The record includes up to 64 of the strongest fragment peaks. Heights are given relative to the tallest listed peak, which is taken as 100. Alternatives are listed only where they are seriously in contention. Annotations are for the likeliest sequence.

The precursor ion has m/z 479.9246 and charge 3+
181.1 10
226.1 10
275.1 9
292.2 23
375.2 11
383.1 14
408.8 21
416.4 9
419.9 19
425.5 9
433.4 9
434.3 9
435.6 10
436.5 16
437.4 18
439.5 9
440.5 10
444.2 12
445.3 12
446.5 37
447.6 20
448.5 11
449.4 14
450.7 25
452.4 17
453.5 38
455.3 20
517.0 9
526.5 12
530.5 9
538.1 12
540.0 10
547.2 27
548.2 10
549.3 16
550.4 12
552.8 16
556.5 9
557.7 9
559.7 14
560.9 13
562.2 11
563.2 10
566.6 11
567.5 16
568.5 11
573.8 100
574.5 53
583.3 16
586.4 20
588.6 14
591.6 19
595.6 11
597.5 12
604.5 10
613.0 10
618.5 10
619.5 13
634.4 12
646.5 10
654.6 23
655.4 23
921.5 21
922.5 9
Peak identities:
y3 +AER: 375.2
y4 +A: 446.5
y5 +H: 583.3
y9: 921.5
y11++ +PK: 573.8
b2 +YQ: 292.2
b2-NH3: 275.1
a5: 586.4
y9 iso1: 922.5
Suggested sequence: YQPKPAVAHAAER [confident, 99%]
Modifications: none | Backbone bonds with an ion: 5 of 12 | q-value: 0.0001

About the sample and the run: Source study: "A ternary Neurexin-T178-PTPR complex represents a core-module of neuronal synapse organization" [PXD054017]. Species in the dataset: Mus musculus and Rattus norvegicus. The peptides come from proteins digested with trypsin. Acquired with CID fragmentation. Low-resolution MS/MS; allow 0.5 m/z on fragment masses.